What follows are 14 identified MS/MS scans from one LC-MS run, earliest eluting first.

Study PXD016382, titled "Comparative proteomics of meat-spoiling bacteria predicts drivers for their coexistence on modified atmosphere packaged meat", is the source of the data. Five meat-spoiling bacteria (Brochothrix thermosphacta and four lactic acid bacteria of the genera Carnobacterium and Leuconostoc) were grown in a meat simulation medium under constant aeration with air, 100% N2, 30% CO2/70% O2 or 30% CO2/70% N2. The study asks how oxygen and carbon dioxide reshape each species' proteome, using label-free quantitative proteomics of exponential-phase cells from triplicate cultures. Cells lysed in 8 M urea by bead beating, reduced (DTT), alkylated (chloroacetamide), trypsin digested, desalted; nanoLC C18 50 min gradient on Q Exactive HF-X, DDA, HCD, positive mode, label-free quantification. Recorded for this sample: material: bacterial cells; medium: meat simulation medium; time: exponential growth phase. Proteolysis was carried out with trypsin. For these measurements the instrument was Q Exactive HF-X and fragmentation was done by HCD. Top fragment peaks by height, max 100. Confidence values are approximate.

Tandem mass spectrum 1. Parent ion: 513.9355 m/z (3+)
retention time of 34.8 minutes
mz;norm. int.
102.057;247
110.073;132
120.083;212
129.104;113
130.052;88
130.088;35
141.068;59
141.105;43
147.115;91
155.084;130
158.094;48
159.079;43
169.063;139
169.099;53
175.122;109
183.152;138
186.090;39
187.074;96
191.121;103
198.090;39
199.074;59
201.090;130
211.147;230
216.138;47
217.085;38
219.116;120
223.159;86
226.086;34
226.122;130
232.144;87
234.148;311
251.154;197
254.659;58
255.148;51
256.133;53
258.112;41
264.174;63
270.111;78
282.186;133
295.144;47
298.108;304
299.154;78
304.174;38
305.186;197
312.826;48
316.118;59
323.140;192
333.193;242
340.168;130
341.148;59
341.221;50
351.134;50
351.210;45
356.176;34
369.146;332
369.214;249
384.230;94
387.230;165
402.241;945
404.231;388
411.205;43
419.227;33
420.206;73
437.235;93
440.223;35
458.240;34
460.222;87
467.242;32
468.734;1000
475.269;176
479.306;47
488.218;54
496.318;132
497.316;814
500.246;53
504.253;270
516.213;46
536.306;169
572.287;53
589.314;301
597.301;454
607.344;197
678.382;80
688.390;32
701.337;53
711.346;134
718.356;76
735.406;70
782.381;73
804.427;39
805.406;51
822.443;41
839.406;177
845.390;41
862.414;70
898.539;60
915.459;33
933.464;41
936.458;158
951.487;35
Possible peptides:
  HLWVAAGSENAAGTR [0.99]
Calculated mass: 1538.7590 Da
Bond coverage: 12 of 14
Assignments:
immonium E	102.057
immonium H	110.073
y1-NH3	158.094
y1	175.122
a2	223.159
b2	251.154
b5^2+	304.174
y3	333.193
y4	404.231
b3-H2O	419.227
b3	437.235
y5-NH3	458.240
b9-H2O^2+	467.242
y5	475.269
b4	536.306
y6-NH3	572.287
y6	589.314
b5	607.344
b6	678.382
y7-NH3	701.337
y7	718.356
b7	735.406
b8-H2O	804.427
b8	822.443
y9-NH3	845.390
y9	862.414
b9-H2O	933.464
b9	951.487
Looks chimeric with: EGEAFAPGANPMHGR [z=3] - b2 187.074, y2 232.144, b3 316.118, y4 500.246, y5 597.301, y6 711.346, y7 782.381, y8 839.406, y9 936.458

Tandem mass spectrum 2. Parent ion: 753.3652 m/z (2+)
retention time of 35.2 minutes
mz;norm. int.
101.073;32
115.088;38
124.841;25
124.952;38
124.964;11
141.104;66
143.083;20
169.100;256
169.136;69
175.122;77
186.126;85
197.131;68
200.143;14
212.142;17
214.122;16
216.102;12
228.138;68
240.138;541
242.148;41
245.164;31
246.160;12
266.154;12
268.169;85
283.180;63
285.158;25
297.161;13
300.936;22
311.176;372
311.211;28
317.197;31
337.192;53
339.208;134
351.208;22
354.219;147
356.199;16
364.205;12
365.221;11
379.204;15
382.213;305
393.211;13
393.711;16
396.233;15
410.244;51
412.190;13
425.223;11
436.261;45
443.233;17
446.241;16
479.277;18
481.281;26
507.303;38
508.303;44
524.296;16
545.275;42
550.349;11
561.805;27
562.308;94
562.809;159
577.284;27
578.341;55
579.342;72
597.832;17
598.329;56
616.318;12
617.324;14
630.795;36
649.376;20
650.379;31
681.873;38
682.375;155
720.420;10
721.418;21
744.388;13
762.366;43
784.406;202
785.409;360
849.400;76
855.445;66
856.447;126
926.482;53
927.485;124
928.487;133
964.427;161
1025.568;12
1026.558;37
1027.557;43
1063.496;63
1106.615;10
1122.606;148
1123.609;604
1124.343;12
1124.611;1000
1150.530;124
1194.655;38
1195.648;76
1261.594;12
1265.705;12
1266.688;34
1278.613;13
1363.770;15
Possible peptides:
  GGIQSVDSGQMEAAR [0.90]
Calculated mass: 1504.6940 Da
Bond coverage: 11 of 14
Assignments:
immonium Q	101.073
y1	175.122
a3	200.143
b3	228.138
y2	246.160
y3	317.197
b4	356.199
b5-H2O	425.223
b5	443.233
y4	446.241
y5	577.284
y12-H2O^2+	630.795
y7	762.366
y8	849.400
y9	964.427
y10	1063.496
y11	1150.530
Looks chimeric with: AAPAAPVAAPAAPTGDR [z=2] - b2 143.083, b3 240.138, b4 311.176, b5 382.213, y5 545.275, b7 578.341, y6 616.318, b8 649.376, y8 784.406, y9 855.445, y10 926.482, y12 1122.606

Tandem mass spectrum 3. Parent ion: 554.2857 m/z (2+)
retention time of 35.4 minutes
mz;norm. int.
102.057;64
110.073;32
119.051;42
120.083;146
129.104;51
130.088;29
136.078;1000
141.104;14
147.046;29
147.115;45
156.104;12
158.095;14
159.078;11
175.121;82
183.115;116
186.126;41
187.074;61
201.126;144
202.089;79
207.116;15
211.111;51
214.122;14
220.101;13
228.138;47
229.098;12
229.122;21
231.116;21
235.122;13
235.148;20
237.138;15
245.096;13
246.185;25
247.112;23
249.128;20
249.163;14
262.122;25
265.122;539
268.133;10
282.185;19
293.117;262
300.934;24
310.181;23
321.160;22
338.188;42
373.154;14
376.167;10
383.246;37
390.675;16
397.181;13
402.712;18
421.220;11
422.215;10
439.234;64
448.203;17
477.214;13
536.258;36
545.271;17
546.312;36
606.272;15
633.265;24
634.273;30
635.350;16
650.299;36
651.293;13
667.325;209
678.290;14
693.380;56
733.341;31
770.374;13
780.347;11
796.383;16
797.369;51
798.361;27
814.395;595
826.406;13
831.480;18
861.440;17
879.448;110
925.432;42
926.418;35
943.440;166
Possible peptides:
  EVGEFYHVK [0.99]
Calculated mass: 1106.5397 Da
Bond coverage: 6 of 8
Assignments:
a1	102.057
immonium H	110.073
immonium F	120.083
y1-H2O	129.104
y1-NH3	130.088
immonium Y	136.078
y1	147.115
a2	201.126
b2-H2O	211.111
b2	229.122
y2	246.185
b3-H2O	268.133
y3	383.246
b4-H2O	397.181
y6-H2O^2+	402.712
int. FYH	448.203
y4	546.312
y5	693.380
y7-H2O	861.440
y7	879.448
b8-H2O	943.440

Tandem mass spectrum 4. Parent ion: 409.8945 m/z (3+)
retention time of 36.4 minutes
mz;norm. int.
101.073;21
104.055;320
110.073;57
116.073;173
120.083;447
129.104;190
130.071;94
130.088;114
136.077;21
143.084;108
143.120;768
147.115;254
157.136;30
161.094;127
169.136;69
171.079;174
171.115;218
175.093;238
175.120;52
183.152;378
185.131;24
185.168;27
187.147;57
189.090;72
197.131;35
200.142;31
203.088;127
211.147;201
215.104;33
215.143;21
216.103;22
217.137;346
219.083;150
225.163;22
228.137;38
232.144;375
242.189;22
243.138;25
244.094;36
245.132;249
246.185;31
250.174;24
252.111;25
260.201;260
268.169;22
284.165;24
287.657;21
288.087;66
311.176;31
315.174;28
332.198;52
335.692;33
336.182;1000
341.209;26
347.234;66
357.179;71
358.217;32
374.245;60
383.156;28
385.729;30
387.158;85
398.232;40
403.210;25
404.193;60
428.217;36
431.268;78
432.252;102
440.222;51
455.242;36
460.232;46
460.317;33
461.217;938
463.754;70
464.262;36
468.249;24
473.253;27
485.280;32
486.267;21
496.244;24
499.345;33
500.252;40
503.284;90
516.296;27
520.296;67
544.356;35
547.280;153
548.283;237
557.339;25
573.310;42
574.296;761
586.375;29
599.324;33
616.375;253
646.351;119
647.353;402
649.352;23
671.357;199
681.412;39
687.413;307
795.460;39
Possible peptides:
  STLMNHIVGQK [0.90]
Calculated mass: 1226.6441 Da
Bond coverage: 8 of 10
Assignments:
immonium Q	101.073
immonium M	104.055
immonium H	110.073
y1-H2O	129.104
y1-NH3	130.088
y1	147.115
a2	161.094
b2-H2O	171.079
b2	189.090
b3-H2O	284.165
y3-NH3	315.174
y3	332.198
y6^2+	341.209
y7^2+	398.232
y4	431.268
y8-NH3^2+	455.242
y8^2+	463.754
b9-H2O^2+	468.249
y9^2+	520.296
y5	544.356
y6	681.412
y7	795.460

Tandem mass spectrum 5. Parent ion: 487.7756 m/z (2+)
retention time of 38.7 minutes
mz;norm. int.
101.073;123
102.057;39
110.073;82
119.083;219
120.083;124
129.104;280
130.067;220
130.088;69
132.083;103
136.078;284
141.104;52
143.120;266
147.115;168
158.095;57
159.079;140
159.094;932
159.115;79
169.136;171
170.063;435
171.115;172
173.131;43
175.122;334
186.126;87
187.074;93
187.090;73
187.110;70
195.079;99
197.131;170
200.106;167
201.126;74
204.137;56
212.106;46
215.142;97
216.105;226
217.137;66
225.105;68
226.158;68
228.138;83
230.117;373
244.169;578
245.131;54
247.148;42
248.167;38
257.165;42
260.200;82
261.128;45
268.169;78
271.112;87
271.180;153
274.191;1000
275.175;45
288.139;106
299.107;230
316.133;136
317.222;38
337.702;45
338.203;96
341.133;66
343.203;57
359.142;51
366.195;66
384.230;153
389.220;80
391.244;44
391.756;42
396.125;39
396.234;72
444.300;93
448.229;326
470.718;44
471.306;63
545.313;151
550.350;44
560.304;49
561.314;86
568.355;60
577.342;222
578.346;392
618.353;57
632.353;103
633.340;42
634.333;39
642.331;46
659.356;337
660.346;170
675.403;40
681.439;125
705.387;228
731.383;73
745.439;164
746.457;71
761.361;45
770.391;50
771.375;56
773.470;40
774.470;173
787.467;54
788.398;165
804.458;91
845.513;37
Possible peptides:
  TQLALPGM[Oxidation]K [0.85]
Calculated mass: 973.5267 Da
Bond coverage: 5 of 8
Assignments:
immonium Q	101.073
y1-H2O	129.104
y1-NH3	130.088
y1	147.115
b2-H2O	212.106
y4-NH3^2+	216.105
b2	230.117
b3	343.203
y4-CH4SO	384.230
b4-H2O	396.234
y4	448.229
y5	561.314
y6-CH4SO	568.355
y6	632.353
y7-CH4SO	681.439
y7	745.439

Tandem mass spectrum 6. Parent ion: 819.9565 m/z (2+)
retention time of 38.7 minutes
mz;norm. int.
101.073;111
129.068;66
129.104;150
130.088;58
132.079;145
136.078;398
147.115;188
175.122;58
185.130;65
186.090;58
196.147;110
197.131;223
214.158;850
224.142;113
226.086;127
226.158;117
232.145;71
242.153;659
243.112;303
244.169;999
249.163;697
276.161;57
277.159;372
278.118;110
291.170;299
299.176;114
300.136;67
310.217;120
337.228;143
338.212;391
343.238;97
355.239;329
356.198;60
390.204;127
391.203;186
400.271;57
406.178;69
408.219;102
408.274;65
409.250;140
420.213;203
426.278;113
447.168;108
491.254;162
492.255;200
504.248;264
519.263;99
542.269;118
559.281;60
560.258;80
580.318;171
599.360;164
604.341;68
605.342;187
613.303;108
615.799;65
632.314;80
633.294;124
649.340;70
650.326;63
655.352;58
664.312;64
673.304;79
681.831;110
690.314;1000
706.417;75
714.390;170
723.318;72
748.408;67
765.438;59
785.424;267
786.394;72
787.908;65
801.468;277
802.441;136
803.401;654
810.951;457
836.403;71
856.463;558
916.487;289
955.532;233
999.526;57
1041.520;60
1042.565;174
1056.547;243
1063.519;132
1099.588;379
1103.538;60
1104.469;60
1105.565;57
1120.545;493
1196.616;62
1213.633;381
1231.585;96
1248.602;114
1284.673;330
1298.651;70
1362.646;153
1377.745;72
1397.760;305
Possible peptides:
  QILANGSVAADQQVPK [0.99]
Calculated mass: 1637.8737 Da
Bond coverage: 13 of 15
Assignments:
a1	101.073
y1-H2O	129.104
y1-NH3	130.088
y1	147.115
int. LA	185.130
int. AN	186.090
int. VP	197.131
a2	214.158
b2-H2O	224.142
y2-H2O	226.158
b2	242.153
int. ANG	243.112
y2	244.169
int. LAN	299.176
b3-H2O	337.228
b3-NH3	338.212
y3	343.238
b3	355.239
int. QQV	356.198
b4-NH3	409.250
b4	426.278
b6-NH3	580.318
y5	599.360
y6	714.390
b8-H2O	765.438
y7	785.424
parent-H2O^2+	810.951
y8	856.463
y9	955.532
y10	1042.565
y11	1099.588
y12-NH3	1196.616
y12	1213.633
y13	1284.673
y14	1397.760
Looks chimeric with: LYNQGM[Oxidation]ILGENNEK [z=2] - y2 276.161, b2 277.159, y3 390.204, b3 391.203, y4 504.248, b4 519.263, y5 633.294, y6 690.314, y7 803.401, y8 916.487, y9 1063.519, y10 1120.545, y11 1248.602, y12 1362.646

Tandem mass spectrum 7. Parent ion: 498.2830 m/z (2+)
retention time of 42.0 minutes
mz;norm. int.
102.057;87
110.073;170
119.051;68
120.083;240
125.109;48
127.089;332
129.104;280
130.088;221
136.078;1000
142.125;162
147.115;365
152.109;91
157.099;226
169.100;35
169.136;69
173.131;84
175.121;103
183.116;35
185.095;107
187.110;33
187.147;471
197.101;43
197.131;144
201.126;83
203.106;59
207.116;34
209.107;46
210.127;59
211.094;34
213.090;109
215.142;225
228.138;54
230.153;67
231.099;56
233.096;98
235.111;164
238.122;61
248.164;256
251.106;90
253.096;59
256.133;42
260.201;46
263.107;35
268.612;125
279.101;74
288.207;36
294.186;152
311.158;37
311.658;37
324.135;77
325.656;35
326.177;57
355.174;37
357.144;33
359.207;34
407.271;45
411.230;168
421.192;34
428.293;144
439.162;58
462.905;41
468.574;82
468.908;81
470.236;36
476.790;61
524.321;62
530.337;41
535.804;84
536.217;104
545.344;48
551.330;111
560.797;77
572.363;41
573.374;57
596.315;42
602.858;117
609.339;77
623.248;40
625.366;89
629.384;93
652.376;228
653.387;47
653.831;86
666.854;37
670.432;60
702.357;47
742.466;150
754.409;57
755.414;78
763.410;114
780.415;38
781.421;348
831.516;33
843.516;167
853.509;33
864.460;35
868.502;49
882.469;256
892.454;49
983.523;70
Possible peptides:
  LTETGSLFK [0.99]
Calculated mass: 994.5335 Da
Bond coverage: 7 of 8
Assignments:
immonium E	102.057
immonium F	120.083
y1-H2O	129.104
y1-NH3	130.088
y1	147.115
a2	187.147
b2-H2O	197.131
b2	215.142
y2	294.186
b3-H2O	326.177
y3	407.271
y5	551.330
y6	652.376
y7-H2O	763.410
y7	781.421
y8-H2O	864.460
y8	882.469
Looks chimeric with: SPDAHDLETLYTK [z=3] - b2 185.095, y2 248.164, y3 411.230, b6 623.248, y5 625.366, y6 754.409

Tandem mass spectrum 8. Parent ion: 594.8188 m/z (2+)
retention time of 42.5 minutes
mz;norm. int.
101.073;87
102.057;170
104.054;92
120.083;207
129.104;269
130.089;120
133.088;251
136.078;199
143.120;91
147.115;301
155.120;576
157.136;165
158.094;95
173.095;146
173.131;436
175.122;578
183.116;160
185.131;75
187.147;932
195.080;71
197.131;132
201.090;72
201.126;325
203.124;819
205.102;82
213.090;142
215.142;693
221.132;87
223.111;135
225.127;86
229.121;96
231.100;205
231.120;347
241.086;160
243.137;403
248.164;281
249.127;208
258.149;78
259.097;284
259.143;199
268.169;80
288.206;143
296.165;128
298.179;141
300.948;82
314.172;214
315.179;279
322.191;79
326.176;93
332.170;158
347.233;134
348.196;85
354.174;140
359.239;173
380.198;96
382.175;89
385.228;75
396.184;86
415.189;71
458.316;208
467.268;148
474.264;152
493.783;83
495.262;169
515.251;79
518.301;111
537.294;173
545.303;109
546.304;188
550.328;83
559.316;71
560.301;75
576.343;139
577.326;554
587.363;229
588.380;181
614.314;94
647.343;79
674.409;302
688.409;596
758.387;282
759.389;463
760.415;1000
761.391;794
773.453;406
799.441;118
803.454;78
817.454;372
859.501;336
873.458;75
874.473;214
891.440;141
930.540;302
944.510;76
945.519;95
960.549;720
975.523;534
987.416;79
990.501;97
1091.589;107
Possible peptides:
  EELETEVAIR [0.99]
Calculated mass: 1187.6034 Da
Bond coverage: 7 of 9
Assignments:
a1	102.057
y1-NH3	158.094
y1	175.122
a2	231.100
b2-H2O	241.086
b2	259.097
y2	288.206
b3-H2O	354.174
y4	458.316
y5	587.363
y6	688.409
y7-H2O	799.441
y7	817.454
y8	930.540

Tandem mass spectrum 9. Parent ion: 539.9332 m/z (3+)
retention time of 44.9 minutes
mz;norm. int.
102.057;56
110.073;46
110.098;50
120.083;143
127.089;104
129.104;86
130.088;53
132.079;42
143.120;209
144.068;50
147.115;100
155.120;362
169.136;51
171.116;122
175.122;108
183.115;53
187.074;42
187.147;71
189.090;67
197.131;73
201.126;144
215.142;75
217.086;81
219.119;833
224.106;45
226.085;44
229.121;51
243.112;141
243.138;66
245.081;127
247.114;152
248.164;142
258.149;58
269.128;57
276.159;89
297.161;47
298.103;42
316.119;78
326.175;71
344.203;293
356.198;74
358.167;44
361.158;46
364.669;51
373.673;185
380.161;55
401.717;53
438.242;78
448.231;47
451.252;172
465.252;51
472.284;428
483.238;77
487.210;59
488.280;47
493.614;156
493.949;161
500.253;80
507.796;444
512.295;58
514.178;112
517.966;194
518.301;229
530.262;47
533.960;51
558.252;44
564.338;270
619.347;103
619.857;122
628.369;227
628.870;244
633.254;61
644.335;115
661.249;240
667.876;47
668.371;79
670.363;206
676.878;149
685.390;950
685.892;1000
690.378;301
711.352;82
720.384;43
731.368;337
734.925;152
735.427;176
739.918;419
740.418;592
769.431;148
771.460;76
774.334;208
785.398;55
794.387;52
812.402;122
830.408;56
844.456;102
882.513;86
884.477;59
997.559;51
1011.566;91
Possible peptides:
  DTC[Carbamidomethyl]HFILSGDPVEK [0.90]
Calculated mass: 1616.7505 Da
Bond coverage: 9 of 13
Assignments:
immonium E	102.057
immonium H	110.073
immonium F	120.083
y1-H2O	129.104
y1-NH3	130.088
y1	147.115
a2	189.090
b2	217.086
y2-H2O	258.149
y2	276.159
y4	472.284
b4	514.178
a5	633.254
y6	644.335
b5	661.249
y7	731.368
b6	774.334
y8	844.456

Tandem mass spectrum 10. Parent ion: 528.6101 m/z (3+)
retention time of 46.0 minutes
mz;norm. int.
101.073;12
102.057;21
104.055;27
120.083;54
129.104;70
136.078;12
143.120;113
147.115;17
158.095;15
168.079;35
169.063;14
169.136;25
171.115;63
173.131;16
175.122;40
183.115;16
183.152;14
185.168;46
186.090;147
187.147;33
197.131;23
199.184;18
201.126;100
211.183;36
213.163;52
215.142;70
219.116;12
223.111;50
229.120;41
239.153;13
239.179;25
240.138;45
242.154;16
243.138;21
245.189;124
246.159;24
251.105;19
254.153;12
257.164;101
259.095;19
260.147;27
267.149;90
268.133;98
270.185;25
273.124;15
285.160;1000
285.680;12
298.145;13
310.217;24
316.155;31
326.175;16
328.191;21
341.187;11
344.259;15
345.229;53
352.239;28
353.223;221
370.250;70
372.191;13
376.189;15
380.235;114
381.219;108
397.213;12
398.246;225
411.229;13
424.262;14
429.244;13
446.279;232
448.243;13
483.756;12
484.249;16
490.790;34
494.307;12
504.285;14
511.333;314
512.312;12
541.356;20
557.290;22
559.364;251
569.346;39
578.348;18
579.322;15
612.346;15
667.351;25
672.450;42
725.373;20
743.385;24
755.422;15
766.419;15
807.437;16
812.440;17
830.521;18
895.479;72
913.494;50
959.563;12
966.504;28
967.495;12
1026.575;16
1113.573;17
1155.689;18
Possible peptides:
  VEELFAEVYKNDK [0.90]
Calculated mass: 1582.7879 Da
Bond coverage: 8 of 12
Assignments:
immonium E	102.057
immonium F	120.083
y1-H2O	129.104
immonium Y	136.078
y1	147.115
a2	201.126
b2	229.120
y3	376.189
y8^2+	483.756
y4	504.285
y9^2+	557.290
y5	667.351
y6	766.419
y8	966.504
y9	1113.573

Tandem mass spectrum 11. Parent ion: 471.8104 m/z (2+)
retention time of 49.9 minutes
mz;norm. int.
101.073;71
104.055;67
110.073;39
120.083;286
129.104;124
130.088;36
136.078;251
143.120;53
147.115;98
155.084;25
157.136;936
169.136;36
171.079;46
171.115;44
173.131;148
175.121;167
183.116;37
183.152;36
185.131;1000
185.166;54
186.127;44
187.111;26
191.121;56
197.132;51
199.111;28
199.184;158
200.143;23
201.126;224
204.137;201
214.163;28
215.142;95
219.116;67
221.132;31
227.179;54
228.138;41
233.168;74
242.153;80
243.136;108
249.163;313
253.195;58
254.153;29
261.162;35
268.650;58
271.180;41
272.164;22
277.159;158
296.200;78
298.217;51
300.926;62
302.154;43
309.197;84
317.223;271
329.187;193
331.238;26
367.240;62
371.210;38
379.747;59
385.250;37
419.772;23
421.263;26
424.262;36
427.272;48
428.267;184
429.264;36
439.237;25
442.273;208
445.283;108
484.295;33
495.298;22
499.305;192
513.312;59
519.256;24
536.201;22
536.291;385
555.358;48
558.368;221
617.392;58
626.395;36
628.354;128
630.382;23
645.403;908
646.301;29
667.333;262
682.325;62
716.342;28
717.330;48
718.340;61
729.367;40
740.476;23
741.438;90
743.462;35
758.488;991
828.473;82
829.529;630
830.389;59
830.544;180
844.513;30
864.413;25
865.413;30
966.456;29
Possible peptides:
  IAISLQIGK [0.99]
Calculated mass: 941.5910 Da
Bond coverage: 8 of 8
Assignments:
immonium Q	101.073
y1-H2O	129.104
y1-NH3	130.088
int. IG-CO	143.120
y1	147.115
a2	157.136
int. IG	171.115
int. IS-CO	173.131
int. IS-H2O	183.116
b2	185.131
y2-H2O	186.127
y2-NH3	187.111
int. IS	201.126
y2	204.137
int. LQ	242.153
int. AIS-H2O	254.153
int. AIS	272.164
b3	298.217
y3	317.223
int. SLQ	329.187
b4-H2O	367.240
y7^2+	379.747
b4	385.250
y4-H2O	427.272
int. ISLQ	442.273
y4	445.283
y5	558.368
b6	626.395
y6	645.403
y7-H2O	740.476
y7	758.488
y8	829.529

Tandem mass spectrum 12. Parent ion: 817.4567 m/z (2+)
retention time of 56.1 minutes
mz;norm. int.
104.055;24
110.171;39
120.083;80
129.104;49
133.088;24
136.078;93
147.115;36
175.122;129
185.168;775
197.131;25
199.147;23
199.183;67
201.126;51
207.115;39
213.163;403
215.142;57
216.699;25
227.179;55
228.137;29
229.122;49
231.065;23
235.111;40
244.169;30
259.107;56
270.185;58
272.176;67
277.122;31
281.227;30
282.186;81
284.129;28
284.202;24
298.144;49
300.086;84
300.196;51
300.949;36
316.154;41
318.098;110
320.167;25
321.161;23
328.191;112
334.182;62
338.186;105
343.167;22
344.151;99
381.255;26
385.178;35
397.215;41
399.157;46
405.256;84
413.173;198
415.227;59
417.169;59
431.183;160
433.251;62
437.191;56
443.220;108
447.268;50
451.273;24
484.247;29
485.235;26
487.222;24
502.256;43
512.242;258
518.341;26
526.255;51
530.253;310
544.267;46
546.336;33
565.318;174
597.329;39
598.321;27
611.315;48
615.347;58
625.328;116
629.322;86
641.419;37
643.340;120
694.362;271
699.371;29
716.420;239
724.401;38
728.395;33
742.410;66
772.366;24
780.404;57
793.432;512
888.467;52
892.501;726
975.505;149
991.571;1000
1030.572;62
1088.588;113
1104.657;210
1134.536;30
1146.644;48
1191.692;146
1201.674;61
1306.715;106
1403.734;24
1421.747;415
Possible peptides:
  VIDDSIVVVENIYR [0.99]
Calculated mass: 1632.8723 Da
Bond coverage: 12 of 13
Assignments:
immonium Y	136.078
y1	175.122
a2	185.168
int. VV	199.147
int. SI	201.126
b2	213.163
int. NI	228.137
int. ID	229.122
int. DD	231.065
int. DSI-H2O	298.144
int. DDS-H2O	300.086
a3	300.196
int. DSI	316.154
int. DDS	318.098
y2-NH3	321.161
b3	328.191
y2	338.186
int. VEN	343.167
int. IDD	344.151
a4	415.227
int. IDDS	431.183
b4	443.220
y3	451.273
a5	502.256
b5-H2O	512.242
b5	530.253
y4	565.318
a6	615.347
b6-H2O	625.328
b6	643.340
y5	694.362
b7-H2O	724.401
b7	742.410
y6	793.432
y7	892.501
y8	991.571
y9	1104.657
y10	1191.692
y11	1306.715
y12-H2O	1403.734
y12	1421.747
Looks chimeric with: SGNLDPAVVPYLMEK [z=2] - y1 147.115, b3 259.107, b5 487.222, y6 780.404, y10 1146.644

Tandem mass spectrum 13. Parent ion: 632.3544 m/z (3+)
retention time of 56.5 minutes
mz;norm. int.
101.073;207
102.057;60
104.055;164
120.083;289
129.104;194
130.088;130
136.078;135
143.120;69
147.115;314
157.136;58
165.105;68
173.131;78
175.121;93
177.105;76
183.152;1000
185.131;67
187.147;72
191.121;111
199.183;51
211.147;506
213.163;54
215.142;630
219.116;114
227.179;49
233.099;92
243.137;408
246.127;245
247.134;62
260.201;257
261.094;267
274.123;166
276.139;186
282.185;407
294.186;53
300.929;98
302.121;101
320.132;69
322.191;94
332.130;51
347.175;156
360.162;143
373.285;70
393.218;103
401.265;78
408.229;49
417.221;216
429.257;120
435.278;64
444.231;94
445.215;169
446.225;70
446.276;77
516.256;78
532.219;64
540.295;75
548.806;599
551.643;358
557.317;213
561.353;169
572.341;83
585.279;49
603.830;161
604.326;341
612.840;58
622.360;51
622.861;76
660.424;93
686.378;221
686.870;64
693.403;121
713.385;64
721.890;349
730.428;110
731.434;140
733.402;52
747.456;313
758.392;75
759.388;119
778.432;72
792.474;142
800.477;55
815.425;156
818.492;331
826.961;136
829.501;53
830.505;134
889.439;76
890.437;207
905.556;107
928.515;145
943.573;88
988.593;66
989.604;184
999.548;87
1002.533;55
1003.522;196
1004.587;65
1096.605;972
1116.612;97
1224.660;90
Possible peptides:
  IEPIAFQPALENHLFR [0.99]
Calculated mass: 1894.0101 Da
Bond coverage: 13 of 15
Assignments:
immonium Q	101.073
immonium E	102.057
immonium F	120.083
y1	175.121
a2	215.142
b2	243.137
int. PIA	282.185
y2	322.191
int. AFQ	347.175
int. PIAF	429.257
y3	435.278
int. AFQP	444.231
y9-NH3^2+	540.295
y9^2+	548.806
y14^3+	551.643
int. PIAFQ	557.317
y4	572.341
y10-H2O^2+	603.830
y10-NH3^2+	604.326
y10^2+	612.840
y5	686.378
y12-NH3^2+	713.385
y12^2+	721.890
y13^2+	778.432
y6	815.425
y14^2+	826.961
y7	928.515
y8	999.548
y9	1096.605
y10	1224.660

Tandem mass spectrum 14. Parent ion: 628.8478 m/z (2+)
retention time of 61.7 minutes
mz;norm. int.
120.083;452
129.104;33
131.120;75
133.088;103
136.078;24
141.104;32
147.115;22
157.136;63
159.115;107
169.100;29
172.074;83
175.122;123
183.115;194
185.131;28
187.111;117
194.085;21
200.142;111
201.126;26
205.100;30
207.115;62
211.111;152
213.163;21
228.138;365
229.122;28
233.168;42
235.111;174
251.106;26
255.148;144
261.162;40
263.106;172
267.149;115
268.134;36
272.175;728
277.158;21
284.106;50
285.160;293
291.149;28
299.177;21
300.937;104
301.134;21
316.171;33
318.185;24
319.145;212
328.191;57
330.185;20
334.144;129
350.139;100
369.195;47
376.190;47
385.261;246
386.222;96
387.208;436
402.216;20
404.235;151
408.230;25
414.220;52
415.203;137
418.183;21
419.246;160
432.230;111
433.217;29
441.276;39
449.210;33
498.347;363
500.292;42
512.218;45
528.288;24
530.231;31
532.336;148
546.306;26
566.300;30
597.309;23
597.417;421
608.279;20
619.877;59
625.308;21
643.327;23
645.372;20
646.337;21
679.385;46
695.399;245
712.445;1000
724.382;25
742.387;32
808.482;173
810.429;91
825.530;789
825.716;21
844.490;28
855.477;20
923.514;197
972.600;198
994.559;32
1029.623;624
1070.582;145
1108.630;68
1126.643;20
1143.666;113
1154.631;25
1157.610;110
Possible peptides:
  VSFDLYLFPR [0.99]
Calculated mass: 1255.6601 Da
Bond coverage: 9 of 9
Assignments:
immonium F	120.083
immonium Y	136.078
a2	159.115
b2-H2O	169.100
y1	175.122
b2	187.111
y2-NH3	255.148
y2	272.175
b3-H2O	316.171
int. SFD	350.139
int. FDL	376.190
y3-NH3	402.216
y3	419.246
b4	449.210
y4	532.336
y5	695.399
y6	808.482
y7	923.514
y8	1070.582
y9	1157.610
Looks chimeric with: LNGFIDVLIPR [z=2] - b2 228.138, b3 285.160, y3 385.261, b4 432.230, y4 498.347, y5 597.417, y6 712.445, y7 825.530, y8 972.600, y9 1029.623, y10 1143.666